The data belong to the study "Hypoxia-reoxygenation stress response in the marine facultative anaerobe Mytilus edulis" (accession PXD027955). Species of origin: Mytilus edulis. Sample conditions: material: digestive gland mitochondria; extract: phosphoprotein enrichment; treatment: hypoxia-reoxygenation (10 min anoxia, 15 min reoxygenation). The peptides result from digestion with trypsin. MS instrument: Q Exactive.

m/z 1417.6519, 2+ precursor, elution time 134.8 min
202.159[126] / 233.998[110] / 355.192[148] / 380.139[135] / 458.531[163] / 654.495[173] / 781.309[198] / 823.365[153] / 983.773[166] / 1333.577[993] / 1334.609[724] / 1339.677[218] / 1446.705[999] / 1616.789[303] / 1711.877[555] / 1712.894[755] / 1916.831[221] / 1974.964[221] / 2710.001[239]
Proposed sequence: NC[Carbamidomethyl]QESQLC[Carbamidomethyl]VVAVLPNILDC[Carbamidomethyl]QSAC[Carbamidomethyl]R - low
Explained peaks:
- 781.309: y6
- 1446.705: y12
- 1616.789: y14
- 1974.964: y17